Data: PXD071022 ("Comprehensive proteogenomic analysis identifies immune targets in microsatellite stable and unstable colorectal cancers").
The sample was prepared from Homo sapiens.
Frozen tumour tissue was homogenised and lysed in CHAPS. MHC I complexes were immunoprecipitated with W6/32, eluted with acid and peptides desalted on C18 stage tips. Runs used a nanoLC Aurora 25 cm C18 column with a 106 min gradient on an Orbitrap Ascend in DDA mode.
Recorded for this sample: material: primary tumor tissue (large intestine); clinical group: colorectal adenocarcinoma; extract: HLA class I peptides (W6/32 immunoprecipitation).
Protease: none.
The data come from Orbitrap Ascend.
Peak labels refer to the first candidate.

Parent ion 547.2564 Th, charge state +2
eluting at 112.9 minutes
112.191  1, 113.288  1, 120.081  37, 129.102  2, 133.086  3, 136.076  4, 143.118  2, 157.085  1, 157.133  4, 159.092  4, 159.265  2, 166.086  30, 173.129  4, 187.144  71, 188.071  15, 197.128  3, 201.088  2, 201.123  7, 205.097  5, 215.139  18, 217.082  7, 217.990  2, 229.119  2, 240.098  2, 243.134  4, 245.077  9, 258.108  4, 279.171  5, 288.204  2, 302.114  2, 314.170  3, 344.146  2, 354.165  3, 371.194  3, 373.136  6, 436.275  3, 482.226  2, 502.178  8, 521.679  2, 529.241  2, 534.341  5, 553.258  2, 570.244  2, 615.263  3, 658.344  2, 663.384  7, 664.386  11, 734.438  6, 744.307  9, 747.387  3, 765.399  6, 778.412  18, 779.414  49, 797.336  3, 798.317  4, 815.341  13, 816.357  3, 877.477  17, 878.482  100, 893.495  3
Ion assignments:
mz,ion
166.086,y1
279.171,y2
245.077,b2
373.136,b3
502.178,b4
615.263,b5
744.307,b6
815.341,b7
797.336,b7-18
798.317,b7-17
217.082,a2
314.170,int(LEA)
371.194,int(QEL)
120.081,immonium F
Best match: DEQELEALF
Estimated probability: 99%
Modified residues: none
Elemental formula: C48H72N10O19
Theoretical neutral mass: 1092.4975 Da
Bond coverage: 7 of 8
Precursor neutral mass: 1092.498 Da
Another precursor seems to contribute: TLVDEVFRI, 2+, precursor 546.31. Ions: b2 215.139, y2 288.204, y4 534.341, y5 663.384, y6 778.412, y7 877.477